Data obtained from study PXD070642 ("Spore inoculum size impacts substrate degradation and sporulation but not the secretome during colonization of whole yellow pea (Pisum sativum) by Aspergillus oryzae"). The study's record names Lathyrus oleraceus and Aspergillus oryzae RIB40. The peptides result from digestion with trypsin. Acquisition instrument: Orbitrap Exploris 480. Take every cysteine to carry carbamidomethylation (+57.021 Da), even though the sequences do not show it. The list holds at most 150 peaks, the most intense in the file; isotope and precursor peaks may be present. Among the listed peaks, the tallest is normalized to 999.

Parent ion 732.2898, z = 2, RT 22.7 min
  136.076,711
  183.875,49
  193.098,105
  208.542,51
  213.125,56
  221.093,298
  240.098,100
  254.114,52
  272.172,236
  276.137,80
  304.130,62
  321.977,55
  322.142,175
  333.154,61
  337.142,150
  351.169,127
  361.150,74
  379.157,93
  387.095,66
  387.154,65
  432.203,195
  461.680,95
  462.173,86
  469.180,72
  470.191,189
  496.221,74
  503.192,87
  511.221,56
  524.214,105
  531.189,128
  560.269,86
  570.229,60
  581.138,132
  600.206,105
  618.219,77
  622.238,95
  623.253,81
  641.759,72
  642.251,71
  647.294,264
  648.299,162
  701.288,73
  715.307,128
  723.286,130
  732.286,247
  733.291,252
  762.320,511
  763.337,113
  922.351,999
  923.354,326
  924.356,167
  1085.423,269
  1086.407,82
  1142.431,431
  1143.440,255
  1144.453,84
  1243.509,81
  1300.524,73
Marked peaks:
922.351,y7
136.076,imm. Y
762.320,y6
1142.431,y9
923.354,y7 isotope
221.093,b2
1085.423,y8
647.294,y5
1143.440,y9 isotope
732.286,precursor++
272.172,y2
432.203,y3
322.142,b3
924.356,y7 2nd isotope
648.299,y5 isotope
723.286,precursor-H2O++
351.169,a4
193.098,a2
524.214,b5-H2O
622.238,y10++
461.680,y7++
379.157,b4
560.269,y4
1144.453,y9 2nd isotope
1243.509,y10
361.150,b4-H2O
1300.524,y11
641.759,y11-H2O++
642.251,y11-NH3++
304.130,b3-H2O
Candidate: YGTGYCDSQCPR (very high)
PTMs: only the fixed ones | Theoretical neutral mass: 1462.5605 Da | Explained intensity: 72% | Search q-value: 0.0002 | Neutral mass: 1462.565 Da | Residues the ladder does not order: P11-R12